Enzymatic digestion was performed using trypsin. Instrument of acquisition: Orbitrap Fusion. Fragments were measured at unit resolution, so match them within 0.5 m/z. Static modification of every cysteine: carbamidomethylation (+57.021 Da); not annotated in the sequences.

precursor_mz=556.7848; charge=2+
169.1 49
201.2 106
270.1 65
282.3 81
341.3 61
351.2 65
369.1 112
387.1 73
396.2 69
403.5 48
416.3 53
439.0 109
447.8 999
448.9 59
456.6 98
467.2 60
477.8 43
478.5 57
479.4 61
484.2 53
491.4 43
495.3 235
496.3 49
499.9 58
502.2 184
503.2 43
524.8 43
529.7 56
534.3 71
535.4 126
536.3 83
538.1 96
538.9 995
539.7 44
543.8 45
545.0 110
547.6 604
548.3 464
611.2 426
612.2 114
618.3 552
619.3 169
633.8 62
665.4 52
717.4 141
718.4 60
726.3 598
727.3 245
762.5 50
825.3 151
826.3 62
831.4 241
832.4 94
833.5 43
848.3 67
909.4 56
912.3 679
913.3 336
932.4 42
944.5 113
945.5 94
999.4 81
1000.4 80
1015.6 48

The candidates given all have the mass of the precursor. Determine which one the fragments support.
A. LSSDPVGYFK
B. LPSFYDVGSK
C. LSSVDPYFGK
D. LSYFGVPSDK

Answer: C
Number of matched b and y ions: 7 for A, 2 for B, 13 for C and 6 for D.

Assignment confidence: 99%
Interpreted peaks:
mz,ion
201.2,b2
270.1,b3-H2O
351.2,y3
369.1,b4-H2O
387.1,b4
447.8,y8-H2O^2
456.6,y8^2
484.2,b5-H2O
502.2,b5
503.2,b5 iso1
547.6,precursor-H2O^2
611.2,y5
612.2,y5 iso1
726.3,y6
727.3,y6 iso1
825.3,y7
826.3,y7 iso1
909.4,b8
912.3,y8
913.3,y8 iso1
999.4,y9